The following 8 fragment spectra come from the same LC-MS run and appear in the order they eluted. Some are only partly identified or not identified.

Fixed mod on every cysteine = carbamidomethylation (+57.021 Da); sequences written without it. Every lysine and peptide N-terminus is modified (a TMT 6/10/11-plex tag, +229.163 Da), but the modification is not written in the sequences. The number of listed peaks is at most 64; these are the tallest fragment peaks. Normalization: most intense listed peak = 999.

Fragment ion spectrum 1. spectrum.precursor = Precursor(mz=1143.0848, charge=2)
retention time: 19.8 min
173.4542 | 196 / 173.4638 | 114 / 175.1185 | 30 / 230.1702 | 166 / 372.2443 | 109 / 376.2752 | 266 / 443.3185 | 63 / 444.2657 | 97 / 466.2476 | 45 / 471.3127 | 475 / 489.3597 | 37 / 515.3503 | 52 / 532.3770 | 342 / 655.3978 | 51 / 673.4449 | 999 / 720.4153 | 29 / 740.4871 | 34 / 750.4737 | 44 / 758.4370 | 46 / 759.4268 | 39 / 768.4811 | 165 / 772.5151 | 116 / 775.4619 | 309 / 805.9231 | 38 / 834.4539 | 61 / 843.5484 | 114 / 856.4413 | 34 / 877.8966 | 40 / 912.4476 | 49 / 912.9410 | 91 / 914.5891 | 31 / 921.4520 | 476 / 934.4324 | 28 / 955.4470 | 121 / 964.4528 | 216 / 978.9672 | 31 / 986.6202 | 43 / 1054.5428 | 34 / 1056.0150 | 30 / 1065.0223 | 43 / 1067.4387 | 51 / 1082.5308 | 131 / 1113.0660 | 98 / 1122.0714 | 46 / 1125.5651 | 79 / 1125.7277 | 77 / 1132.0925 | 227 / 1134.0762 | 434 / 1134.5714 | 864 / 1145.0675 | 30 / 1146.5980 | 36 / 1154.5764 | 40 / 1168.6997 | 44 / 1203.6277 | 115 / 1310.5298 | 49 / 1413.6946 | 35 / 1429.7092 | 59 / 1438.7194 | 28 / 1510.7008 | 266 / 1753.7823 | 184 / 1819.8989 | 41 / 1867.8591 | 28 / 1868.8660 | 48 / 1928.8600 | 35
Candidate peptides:
1. VDLYNPEGQQDQDRK with a sodium ion in place of a proton (+21.982 Da); the site is not settled | 90%
Precursor neutral mass: 2284.155 Da
Assignments:
173.4542 | 196 = ? / 173.4638 | 114 = ? / 175.1185 | 30 = ? / 230.1702 | 166 = whole tag / 372.2443 | 109 = ? / 376.2752 | 266 = y1+ / 443.3185 | 63 = ? / 444.2657 | 97 = b2+ / 466.2476 | 45 = ? / 471.3127 | 475 = ? / 489.3597 | 37 = ? / 515.3503 | 52 = y2-NH3+ / 532.3770 | 342 = y2+ / 655.3978 | 51 = ? / 673.4449 | 999 = ? / 720.4153 | 29 = b4+ / 740.4871 | 34 = ? / 750.4737 | 44 = ? / 758.4370 | 46 = y4-NH3+ / 759.4268 | 39 = ? / 768.4811 | 165 = ? / 772.5151 | 116 = ? / 775.4619 | 309 = y4+ / 805.9231 | 38 = ? / 834.4539 | 61 = b5+ / 843.5484 | 114 = ? / 856.4413 | 34 = ? / 877.8966 | 40 = ? / 912.4476 | 49 = y13-H2O++ / 912.9410 | 91 = y13-NH3++ / 914.5891 | 31 = ? / 921.4520 | 476 = y13++ / 934.4324 | 28 = ? / 955.4470 | 121 = b14++ / 964.4528 | 216 = ? / 978.9672 | 31 = y14++ / 986.6202 | 43 = ? / 1054.5428 | 34 = a7+ / 1056.0150 | 30 = ? / 1065.0223 | 43 = ? / 1067.4387 | 51 = ? / 1082.5308 | 131 = b7+ / 1113.0660 | 98 = ? / 1122.0714 | 46 = ? / 1125.5651 | 79 = ? / 1125.7277 | 77 = ? / 1132.0925 | 227 = ? / 1134.0762 | 434 = precursor-H2O++ / 1134.5714 | 864 = precursor-NH3++ / 1145.0675 | 30 = ? / 1146.5980 | 36 = y7+ / 1154.5764 | 40 = ? / 1168.6997 | 44 = ? / 1203.6277 | 115 = y8+ / 1310.5298 | 49 = ? / 1413.6946 | 35 = ? / 1429.7092 | 59 = ? / 1438.7194 | 28 = ? / 1510.7008 | 266 = b11+ / 1753.7823 | 184 = b13+ / 1819.8989 | 41 = ? / 1867.8591 | 28 = ? / 1868.8660 | 48 = ? / 1928.8600 | 35 = ?

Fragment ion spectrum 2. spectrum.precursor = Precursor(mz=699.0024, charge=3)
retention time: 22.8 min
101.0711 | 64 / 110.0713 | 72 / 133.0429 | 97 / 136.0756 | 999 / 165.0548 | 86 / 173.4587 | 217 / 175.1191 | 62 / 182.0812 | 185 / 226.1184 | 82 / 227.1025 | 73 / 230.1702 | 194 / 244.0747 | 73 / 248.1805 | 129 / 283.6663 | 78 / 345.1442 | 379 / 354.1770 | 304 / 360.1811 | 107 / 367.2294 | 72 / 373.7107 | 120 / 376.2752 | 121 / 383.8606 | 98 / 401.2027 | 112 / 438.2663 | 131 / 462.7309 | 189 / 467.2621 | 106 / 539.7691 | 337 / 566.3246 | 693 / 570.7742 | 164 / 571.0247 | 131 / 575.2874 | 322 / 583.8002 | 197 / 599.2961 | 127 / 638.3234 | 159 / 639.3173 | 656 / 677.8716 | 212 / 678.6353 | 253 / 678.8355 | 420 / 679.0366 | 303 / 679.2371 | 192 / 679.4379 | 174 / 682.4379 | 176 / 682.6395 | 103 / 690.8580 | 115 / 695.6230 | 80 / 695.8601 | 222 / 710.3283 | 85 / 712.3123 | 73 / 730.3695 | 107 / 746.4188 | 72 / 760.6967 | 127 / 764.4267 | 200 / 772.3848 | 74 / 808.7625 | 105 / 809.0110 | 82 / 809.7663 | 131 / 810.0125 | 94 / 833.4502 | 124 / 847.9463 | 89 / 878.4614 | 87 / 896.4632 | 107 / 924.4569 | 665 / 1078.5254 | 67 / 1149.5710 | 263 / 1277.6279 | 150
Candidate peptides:
1. HAQPTCPGAQLCTVYY | 99%
PTMs: only the fixed ones | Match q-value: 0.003 | Precursor neutral mass: 2093.985 Da
Assignments:
101.0711 | 64 = imm. Q / 110.0713 | 72 = imm. H / 133.0429 | 97 = imm. C(cam) / 136.0756 | 999 = imm. Y / 165.0548 | 86 = ? / 173.4587 | 217 = ? / 175.1191 | 62 = ? / 182.0812 | 185 = y1+ / 226.1184 | 82 = internal-QP / 227.1025 | 73 = ? / 230.1702 | 194 = whole tag / 244.0747 | 73 = ? / 248.1805 | 129 = ? / 283.6663 | 78 = b3++ / 345.1442 | 379 = y2+ / 354.1770 | 304 = internal-PGAQ / 360.1811 | 107 = ? / 367.2294 | 72 = b1+ / 373.7107 | 120 = b5-H2O++ / 376.2752 | 121 = ? / 383.8606 | 98 = ? / 401.2027 | 112 = ? / 438.2663 | 131 = b2+ / 462.7309 | 189 = b6++ / 467.2621 | 106 = internal-PGAQL / 539.7691 | 337 = b8++ / 566.3246 | 693 = b3+ / 570.7742 | 164 = ? / 571.0247 | 131 = ? / 575.2874 | 322 = b9++ / 583.8002 | 197 = ? / 599.2961 | 127 = ? / 638.3234 | 159 = ? / 639.3173 | 656 = b10++ / 677.8716 | 212 = ? / 678.6353 | 253 = ? / 678.8355 | 420 = ? / 679.0366 | 303 = ? / 679.2371 | 192 = ? / 679.4379 | 174 = ? / 682.4379 | 176 = ? / 682.6395 | 103 = ? / 690.8580 | 115 = ? / 695.6230 | 80 = ? / 695.8601 | 222 = b11++ / 710.3283 | 85 = ? / 712.3123 | 73 = ? / 730.3695 | 107 = ? / 746.4188 | 72 = b5-H2O+ / 760.6967 | 127 = ? / 764.4267 | 200 = b5+ / 772.3848 | 74 = ? / 808.7625 | 105 = ? / 809.0110 | 82 = ? / 809.7663 | 131 = ? / 810.0125 | 94 = ? / 833.4502 | 124 = ? / 847.9463 | 89 = ? / 878.4614 | 87 = ? / 896.4632 | 107 = a6+ / 924.4569 | 665 = b6+ / 1078.5254 | 67 = b8+ / 1149.5710 | 263 = b9+ / 1277.6279 | 150 = b10+

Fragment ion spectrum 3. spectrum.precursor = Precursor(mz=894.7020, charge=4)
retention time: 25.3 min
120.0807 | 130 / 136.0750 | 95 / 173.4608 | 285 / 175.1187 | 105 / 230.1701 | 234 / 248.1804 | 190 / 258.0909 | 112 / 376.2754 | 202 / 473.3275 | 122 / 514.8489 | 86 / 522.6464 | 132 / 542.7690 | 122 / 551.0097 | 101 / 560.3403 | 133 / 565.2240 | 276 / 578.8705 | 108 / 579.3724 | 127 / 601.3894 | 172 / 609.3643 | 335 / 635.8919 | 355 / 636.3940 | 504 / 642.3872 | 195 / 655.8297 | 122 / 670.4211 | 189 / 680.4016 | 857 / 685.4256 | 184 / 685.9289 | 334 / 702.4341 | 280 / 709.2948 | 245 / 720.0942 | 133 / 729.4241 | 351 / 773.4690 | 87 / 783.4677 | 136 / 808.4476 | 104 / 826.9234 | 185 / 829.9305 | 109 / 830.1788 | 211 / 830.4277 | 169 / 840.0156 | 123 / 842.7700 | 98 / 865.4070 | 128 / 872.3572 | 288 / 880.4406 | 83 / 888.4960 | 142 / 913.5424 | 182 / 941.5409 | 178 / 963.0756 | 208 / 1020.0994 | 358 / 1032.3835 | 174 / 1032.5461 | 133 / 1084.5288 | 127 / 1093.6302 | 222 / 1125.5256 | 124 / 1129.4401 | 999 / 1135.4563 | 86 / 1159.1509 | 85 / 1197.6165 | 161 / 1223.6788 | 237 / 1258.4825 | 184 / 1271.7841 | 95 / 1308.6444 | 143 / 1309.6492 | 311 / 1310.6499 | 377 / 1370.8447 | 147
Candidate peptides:
1. KEEKHPEIFVNFMEPCYGSCTER isolated at M+1 | 99%
PTMs: only the fixed ones | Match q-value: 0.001 | Precursor neutral mass: 3574.779 Da (M+1 peak)
Assignments:
120.0807 | 130 = imm. F / 136.0750 | 95 = imm. Y / 173.4608 | 285 = ? / 175.1187 | 105 = y1+ / 230.1701 | 234 = whole tag / 248.1804 | 190 = ? / 258.0909 | 112 = internal-PC / 376.2754 | 202 = ? / 473.3275 | 122 = ? / 514.8489 | 86 = ? / 522.6464 | 132 = b7+++ / 542.7690 | 122 = ? / 551.0097 | 101 = ? / 560.3403 | 133 = b8+++ / 565.2240 | 276 = y9++ / 578.8705 | 108 = ? / 579.3724 | 127 = ? / 601.3894 | 172 = ? / 609.3643 | 335 = b9+++ / 635.8919 | 355 = ? / 636.3940 | 504 = ? / 642.3872 | 195 = b10+++ / 655.8297 | 122 = ? / 670.4211 | 189 = b5++ / 680.4016 | 857 = b11+++ / 685.4256 | 184 = ? / 685.9289 | 334 = ? / 702.4341 | 280 = ? / 709.2948 | 245 = y6+ / 720.0942 | 133 = ? / 729.4241 | 351 = b12+++ / 773.4690 | 87 = ? / 783.4677 | 136 = b7++ / 808.4476 | 104 = ? / 826.9234 | 185 = ? / 829.9305 | 109 = ? / 830.1788 | 211 = ? / 830.4277 | 169 = ? / 840.0156 | 123 = b8++ / 842.7700 | 98 = ? / 865.4070 | 128 = ? / 872.3572 | 288 = y7+ / 880.4406 | 83 = ? / 888.4960 | 142 = ? / 913.5424 | 182 = b9++ / 941.5409 | 178 = ? / 963.0756 | 208 = b10++ / 1020.0994 | 358 = b11++ / 1032.3835 | 174 = y8+ / 1032.5461 | 133 = ? / 1084.5288 | 127 = ? / 1093.6302 | 222 = b12++ / 1125.5256 | 124 = ? / 1129.4401 | 999 = y9+ / 1135.4563 | 86 = ? / 1159.1509 | 85 = b13++ / 1197.6165 | 161 = ? / 1223.6788 | 237 = b14++ / 1258.4825 | 184 = y10+ / 1271.7841 | 95 = ? / 1308.6444 | 143 = ? / 1309.6492 | 311 = ? / 1310.6499 | 377 = ? / 1370.8447 | 147 = ?

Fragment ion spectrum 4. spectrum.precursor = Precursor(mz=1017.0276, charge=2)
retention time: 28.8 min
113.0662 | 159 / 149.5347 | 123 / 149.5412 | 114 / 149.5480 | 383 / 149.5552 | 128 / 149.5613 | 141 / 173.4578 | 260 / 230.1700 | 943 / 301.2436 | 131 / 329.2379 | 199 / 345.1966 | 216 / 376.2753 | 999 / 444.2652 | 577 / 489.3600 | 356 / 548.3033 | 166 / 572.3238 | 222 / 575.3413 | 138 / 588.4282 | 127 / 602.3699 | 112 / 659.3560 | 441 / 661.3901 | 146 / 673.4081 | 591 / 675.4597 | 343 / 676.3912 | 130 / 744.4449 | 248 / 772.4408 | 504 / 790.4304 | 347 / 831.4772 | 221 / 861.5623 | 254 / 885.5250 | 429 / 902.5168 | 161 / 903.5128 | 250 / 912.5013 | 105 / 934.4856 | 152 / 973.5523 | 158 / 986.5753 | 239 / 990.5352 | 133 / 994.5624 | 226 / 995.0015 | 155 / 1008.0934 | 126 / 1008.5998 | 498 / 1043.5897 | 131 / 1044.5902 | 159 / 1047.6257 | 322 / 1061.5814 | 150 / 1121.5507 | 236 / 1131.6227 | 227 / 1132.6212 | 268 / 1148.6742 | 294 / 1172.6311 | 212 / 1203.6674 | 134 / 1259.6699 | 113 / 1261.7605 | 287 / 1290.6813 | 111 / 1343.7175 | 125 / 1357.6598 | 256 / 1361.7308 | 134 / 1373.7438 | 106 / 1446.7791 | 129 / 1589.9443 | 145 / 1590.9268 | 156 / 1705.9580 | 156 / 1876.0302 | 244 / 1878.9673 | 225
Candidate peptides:
1. TMLTPGPGDYFPEK plus a sodium ion in place of a proton (+21.982 Da), site not determined | 40%
Precursor neutral mass: 2032.041 Da
Assignments:
113.0662 | 159 = ? / 149.5347 | 123 = ? / 149.5412 | 114 = ? / 149.5480 | 383 = ? / 149.5552 | 128 = ? / 149.5613 | 141 = ? / 173.4578 | 260 = ? / 230.1700 | 943 = whole tag / 301.2436 | 131 = ? / 329.2379 | 199 = ? / 345.1966 | 216 = ? / 376.2753 | 999 = y1+ / 444.2652 | 577 = ? / 489.3600 | 356 = ? / 548.3033 | 166 = ? / 572.3238 | 222 = ? / 575.3413 | 138 = b3+ / 588.4282 | 127 = ? / 602.3699 | 112 = y3+ / 659.3560 | 441 = ? / 661.3901 | 146 = ? / 673.4081 | 591 = ? / 675.4597 | 343 = ? / 676.3912 | 130 = b4+ / 744.4449 | 248 = ? / 772.4408 | 504 = ? / 790.4304 | 347 = ? / 831.4772 | 221 = ? / 861.5623 | 254 = ? / 885.5250 | 429 = ? / 902.5168 | 161 = ? / 903.5128 | 250 = ? / 912.5013 | 105 = y5+ / 934.4856 | 152 = ? / 973.5523 | 158 = ? / 986.5753 | 239 = ? / 990.5352 | 133 = ? / 994.5624 | 226 = ? / 995.0015 | 155 = ? / 1008.0934 | 126 = ? / 1008.5998 | 498 = ? / 1043.5897 | 131 = ? / 1044.5902 | 159 = ? / 1047.6257 | 322 = ? / 1061.5814 | 150 = ? / 1121.5507 | 236 = b9+ / 1131.6227 | 227 = ? / 1132.6212 | 268 = ? / 1148.6742 | 294 = ? / 1172.6311 | 212 = ? / 1203.6674 | 134 = ? / 1259.6699 | 113 = ? / 1261.7605 | 287 = ? / 1290.6813 | 111 = ? / 1343.7175 | 125 = ? / 1357.6598 | 256 = y10+ / 1361.7308 | 134 = ? / 1373.7438 | 106 = ? / 1446.7791 | 129 = ? / 1589.9443 | 145 = ? / 1590.9268 | 156 = ? / 1705.9580 | 156 = ? / 1876.0302 | 244 = ? / 1878.9673 | 225 = ?

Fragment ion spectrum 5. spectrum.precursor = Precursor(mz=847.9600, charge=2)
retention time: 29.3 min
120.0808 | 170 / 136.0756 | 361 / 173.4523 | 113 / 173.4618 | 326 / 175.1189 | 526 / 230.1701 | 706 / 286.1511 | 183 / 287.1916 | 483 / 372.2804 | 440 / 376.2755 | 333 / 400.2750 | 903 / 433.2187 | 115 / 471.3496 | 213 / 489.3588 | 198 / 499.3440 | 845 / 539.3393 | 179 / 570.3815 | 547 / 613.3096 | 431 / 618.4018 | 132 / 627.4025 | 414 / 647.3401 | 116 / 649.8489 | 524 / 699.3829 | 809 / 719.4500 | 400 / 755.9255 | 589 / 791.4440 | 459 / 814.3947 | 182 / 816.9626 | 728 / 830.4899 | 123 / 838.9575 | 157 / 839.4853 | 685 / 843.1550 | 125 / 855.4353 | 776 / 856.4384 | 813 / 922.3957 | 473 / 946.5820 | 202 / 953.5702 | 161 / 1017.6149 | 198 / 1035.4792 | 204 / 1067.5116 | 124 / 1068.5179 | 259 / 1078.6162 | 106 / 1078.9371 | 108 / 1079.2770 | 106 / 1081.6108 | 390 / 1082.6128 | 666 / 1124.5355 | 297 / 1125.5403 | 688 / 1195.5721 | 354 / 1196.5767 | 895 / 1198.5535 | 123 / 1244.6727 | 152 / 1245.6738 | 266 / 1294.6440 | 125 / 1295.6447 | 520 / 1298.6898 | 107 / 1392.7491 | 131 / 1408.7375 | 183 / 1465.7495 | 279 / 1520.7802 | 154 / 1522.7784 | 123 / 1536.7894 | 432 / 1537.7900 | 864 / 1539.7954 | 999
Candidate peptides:
1. GLVAGPDLEYFQR isolated at M+1 | 99%
PTMs: only the fixed ones | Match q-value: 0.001 | Precursor neutral mass: 1693.905 Da (M+1 peak)
Assignments:
120.0808 | 170 = imm. F / 136.0756 | 361 = imm. Y / 173.4523 | 113 = ? / 173.4618 | 326 = ? / 175.1189 | 526 = y1+ / 230.1701 | 706 = whole tag / 286.1511 | 183 = y2-NH3+ / 287.1916 | 483 = b1+ / 372.2804 | 440 = a2+ / 376.2755 | 333 = ? / 400.2750 | 903 = b2+ / 433.2187 | 115 = y3-NH3+ / 471.3496 | 213 = a3+ / 489.3588 | 198 = ? / 499.3440 | 845 = b3+ / 539.3393 | 179 = ? / 570.3815 | 547 = b4+ / 613.3096 | 431 = y4+ / 618.4018 | 132 = ? / 627.4025 | 414 = b5+ / 647.3401 | 116 = ? / 649.8489 | 524 = ? / 699.3829 | 809 = ? / 719.4500 | 400 = ? / 755.9255 | 589 = ? / 791.4440 | 459 = ? / 814.3947 | 182 = ? / 816.9626 | 728 = ? / 830.4899 | 123 = ? / 838.9575 | 157 = ? / 839.4853 | 685 = b7+ / 843.1550 | 125 = ? / 855.4353 | 776 = y6+ / 856.4384 | 813 = y6+ 13C / 922.3957 | 473 = ? / 946.5820 | 202 = ? / 953.5702 | 161 = ? / 1017.6149 | 198 = ? / 1035.4792 | 204 = ? / 1067.5116 | 124 = y8+ / 1068.5179 | 259 = y8+ 13C / 1078.6162 | 106 = ? / 1078.9371 | 108 = ? / 1079.2770 | 106 = ? / 1081.6108 | 390 = b9+ / 1082.6128 | 666 = b9+ 13C / 1124.5355 | 297 = y9+ / 1125.5403 | 688 = y9+ 13C / 1195.5721 | 354 = y10+ / 1196.5767 | 895 = y10+ 13C / 1198.5535 | 123 = ? / 1244.6727 | 152 = b10+ / 1245.6738 | 266 = b10+ 13C / 1294.6440 | 125 = y11+ / 1295.6447 | 520 = y11+ 13C / 1298.6898 | 107 = ? / 1392.7491 | 131 = ? / 1408.7375 | 183 = ? / 1465.7495 | 279 = ? / 1520.7802 | 154 = ? / 1522.7784 | 123 = ? / 1536.7894 | 432 = ? / 1537.7900 | 864 = ? / 1539.7954 | 999 = ?

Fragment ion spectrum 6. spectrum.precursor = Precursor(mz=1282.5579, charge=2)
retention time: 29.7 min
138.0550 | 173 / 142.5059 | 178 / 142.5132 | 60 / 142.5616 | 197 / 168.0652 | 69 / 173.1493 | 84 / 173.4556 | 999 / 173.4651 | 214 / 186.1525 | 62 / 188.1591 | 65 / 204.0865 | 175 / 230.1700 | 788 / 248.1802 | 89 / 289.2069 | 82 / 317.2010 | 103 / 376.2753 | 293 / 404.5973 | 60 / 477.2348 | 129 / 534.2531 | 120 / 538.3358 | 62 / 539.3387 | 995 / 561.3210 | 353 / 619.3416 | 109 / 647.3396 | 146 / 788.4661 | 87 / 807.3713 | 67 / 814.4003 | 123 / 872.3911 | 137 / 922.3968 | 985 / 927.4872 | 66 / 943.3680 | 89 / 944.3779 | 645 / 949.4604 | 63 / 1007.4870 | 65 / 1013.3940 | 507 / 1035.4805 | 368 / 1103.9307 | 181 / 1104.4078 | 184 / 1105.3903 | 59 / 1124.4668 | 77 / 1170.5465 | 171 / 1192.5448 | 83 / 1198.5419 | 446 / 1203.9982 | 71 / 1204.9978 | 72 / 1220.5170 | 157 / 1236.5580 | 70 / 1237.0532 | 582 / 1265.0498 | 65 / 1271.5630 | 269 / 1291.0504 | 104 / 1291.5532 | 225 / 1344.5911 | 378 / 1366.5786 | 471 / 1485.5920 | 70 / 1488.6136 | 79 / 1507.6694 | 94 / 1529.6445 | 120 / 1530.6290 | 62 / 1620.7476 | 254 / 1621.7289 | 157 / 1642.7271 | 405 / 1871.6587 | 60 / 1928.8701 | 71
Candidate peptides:
1. SCGLCDLYPCCLCDYK, carrying a sodium ion in place of a proton (+21.982 Da) at an undetermined site | 90%
Precursor neutral mass: 2563.101 Da
Assignments:
138.0550 | 173 = ? / 142.5059 | 178 = ? / 142.5132 | 60 = ? / 142.5616 | 197 = ? / 168.0652 | 69 = ? / 173.1493 | 84 = ? / 173.4556 | 999 = ? / 173.4651 | 214 = ? / 186.1525 | 62 = ? / 188.1591 | 65 = ? / 204.0865 | 175 = ? / 230.1700 | 788 = whole tag / 248.1802 | 89 = ? / 289.2069 | 82 = a1+ / 317.2010 | 103 = b1+ / 376.2753 | 293 = y1+ / 404.5973 | 60 = ? / 477.2348 | 129 = b2+ / 534.2531 | 120 = b3+ / 538.3358 | 62 = ? / 539.3387 | 995 = y2+ / 561.3210 | 353 = ? / 619.3416 | 109 = a4+ / 647.3396 | 146 = b4+ / 788.4661 | 87 = ? / 807.3713 | 67 = b5+ / 814.4003 | 123 = ? / 872.3911 | 137 = ? / 922.3968 | 985 = b6+ / 927.4872 | 66 = ? / 943.3680 | 89 = ? / 944.3779 | 645 = ? / 949.4604 | 63 = y5+ / 1007.4870 | 65 = a7+ / 1013.3940 | 507 = ? / 1035.4805 | 368 = b7+ / 1103.9307 | 181 = ? / 1104.4078 | 184 = ? / 1105.3903 | 59 = ? / 1124.4668 | 77 = y15++ / 1170.5465 | 171 = a8+ / 1192.5448 | 83 = ? / 1198.5419 | 446 = b8+ / 1203.9982 | 71 = ? / 1204.9978 | 72 = ? / 1220.5170 | 157 = ? / 1236.5580 | 70 = ? / 1237.0532 | 582 = ? / 1265.0498 | 65 = ? / 1271.5630 | 269 = ? / 1291.0504 | 104 = ? / 1291.5532 | 225 = ? / 1344.5911 | 378 = ? / 1366.5786 | 471 = y8+ / 1485.5920 | 70 = ? / 1488.6136 | 79 = ? / 1507.6694 | 94 = ? / 1529.6445 | 120 = y9+ / 1530.6290 | 62 = ? / 1620.7476 | 254 = ? / 1621.7289 | 157 = ? / 1642.7271 | 405 = y10+ / 1871.6587 | 60 = ? / 1928.8701 | 71 = ?

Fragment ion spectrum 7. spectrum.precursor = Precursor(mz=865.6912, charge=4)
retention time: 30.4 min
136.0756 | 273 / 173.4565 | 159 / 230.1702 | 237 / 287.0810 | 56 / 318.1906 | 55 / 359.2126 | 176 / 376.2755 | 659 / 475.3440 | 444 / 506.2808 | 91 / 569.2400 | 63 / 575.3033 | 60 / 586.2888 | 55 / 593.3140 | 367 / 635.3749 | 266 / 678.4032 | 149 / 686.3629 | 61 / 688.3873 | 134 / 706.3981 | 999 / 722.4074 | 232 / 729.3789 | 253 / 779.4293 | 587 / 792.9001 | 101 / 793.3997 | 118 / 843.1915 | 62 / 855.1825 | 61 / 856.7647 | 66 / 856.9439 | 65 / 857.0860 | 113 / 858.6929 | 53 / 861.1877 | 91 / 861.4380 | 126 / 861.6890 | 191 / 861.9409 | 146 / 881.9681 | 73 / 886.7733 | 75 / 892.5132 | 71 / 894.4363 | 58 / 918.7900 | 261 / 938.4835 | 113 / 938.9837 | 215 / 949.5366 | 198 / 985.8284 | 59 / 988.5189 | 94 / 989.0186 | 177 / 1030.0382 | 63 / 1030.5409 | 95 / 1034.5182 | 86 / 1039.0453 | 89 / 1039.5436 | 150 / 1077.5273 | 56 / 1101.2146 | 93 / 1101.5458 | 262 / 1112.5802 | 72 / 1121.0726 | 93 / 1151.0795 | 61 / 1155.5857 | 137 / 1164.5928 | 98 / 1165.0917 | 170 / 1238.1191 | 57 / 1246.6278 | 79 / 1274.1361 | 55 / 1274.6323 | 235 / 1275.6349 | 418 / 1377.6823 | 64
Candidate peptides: none found
Precursor neutral mass: 3458.736 Da

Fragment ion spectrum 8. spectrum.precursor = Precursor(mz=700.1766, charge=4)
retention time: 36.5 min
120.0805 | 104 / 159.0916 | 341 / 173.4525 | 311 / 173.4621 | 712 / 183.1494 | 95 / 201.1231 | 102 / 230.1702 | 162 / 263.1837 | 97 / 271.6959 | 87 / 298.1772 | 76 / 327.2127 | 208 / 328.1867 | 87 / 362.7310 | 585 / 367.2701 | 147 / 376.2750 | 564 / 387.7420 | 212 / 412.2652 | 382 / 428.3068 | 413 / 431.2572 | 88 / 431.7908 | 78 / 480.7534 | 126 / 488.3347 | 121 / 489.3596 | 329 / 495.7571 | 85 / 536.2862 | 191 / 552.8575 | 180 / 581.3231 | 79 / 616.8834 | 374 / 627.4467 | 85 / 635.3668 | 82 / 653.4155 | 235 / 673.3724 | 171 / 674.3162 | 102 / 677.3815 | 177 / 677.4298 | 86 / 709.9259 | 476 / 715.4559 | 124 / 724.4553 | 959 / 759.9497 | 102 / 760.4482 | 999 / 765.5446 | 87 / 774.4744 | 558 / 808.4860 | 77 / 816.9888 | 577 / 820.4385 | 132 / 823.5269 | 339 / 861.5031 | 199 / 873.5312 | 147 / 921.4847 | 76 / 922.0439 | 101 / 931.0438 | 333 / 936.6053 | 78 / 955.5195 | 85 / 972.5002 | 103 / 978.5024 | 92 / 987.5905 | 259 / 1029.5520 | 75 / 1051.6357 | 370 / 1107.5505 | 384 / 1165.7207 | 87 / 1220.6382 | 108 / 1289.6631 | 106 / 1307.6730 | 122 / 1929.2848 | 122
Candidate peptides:
1. VVPQAVLDLLTWQELEKK isolated at M+1 | 99%
PTMs: only the fixed ones | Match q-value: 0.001 | Precursor neutral mass: 2796.677 Da (M+1 peak)
Assignments:
120.0805 | 104 = ? / 159.0916 | 341 = imm. W / 173.4525 | 311 = ? / 173.4621 | 712 = ? / 183.1494 | 95 = ? / 201.1231 | 102 = ? / 230.1702 | 162 = whole tag / 263.1837 | 97 = ? / 271.6959 | 87 = ? / 298.1772 | 76 = ? / 327.2127 | 208 = ? / 328.1867 | 87 = internal-VLD / 362.7310 | 585 = ? / 367.2701 | 147 = y2++ / 376.2750 | 564 = y1+ / 387.7420 | 212 = ? / 412.2652 | 382 = ? / 428.3068 | 413 = b2+ / 431.2572 | 88 = ? / 431.7908 | 78 = y3++ / 480.7534 | 126 = ? / 488.3347 | 121 = y4++ / 489.3596 | 329 = ? / 495.7571 | 85 = ? / 536.2862 | 191 = ? / 552.8575 | 180 = y5++ / 581.3231 | 79 = ? / 616.8834 | 374 = y6++ / 627.4467 | 85 = ? / 635.3668 | 82 = ? / 653.4155 | 235 = b4+ / 673.3724 | 171 = ? / 674.3162 | 102 = ? / 677.3815 | 177 = ? / 677.4298 | 86 = ? / 709.9259 | 476 = y7++ / 715.4559 | 124 = ? / 724.4553 | 959 = b5+ / 759.9497 | 102 = ? / 760.4482 | 999 = y8++ / 765.5446 | 87 = ? / 774.4744 | 558 = ? / 808.4860 | 77 = ? / 816.9888 | 577 = y9++ / 820.4385 | 132 = ? / 823.5269 | 339 = b6+ / 861.5031 | 199 = ? / 873.5312 | 147 = y10++ / 921.4847 | 76 = ? / 922.0439 | 101 = y11-H2O++ / 931.0438 | 333 = y11++ / 936.6053 | 78 = b7+ / 955.5195 | 85 = ? / 972.5002 | 103 = ? / 978.5024 | 92 = ? / 987.5905 | 259 = y12++ / 1029.5520 | 75 = ? / 1051.6357 | 370 = b8+ / 1107.5505 | 384 = ? / 1165.7207 | 87 = ? / 1220.6382 | 108 = ? / 1289.6631 | 106 = ? / 1307.6730 | 122 = ? / 1929.2848 | 122 = ?

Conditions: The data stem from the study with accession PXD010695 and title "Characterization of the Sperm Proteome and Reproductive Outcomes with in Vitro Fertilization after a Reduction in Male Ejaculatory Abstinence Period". The sample under study is from Homo sapiens. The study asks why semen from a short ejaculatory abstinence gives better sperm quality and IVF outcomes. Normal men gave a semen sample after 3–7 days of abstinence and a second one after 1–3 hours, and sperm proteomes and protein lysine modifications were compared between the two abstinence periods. Recorded for this sample: material: sperm from semen; clinical group: normal. The proteins underwent trypsin digestion. MS2 spectra: HCD, acquired on Orbitrap Fusion.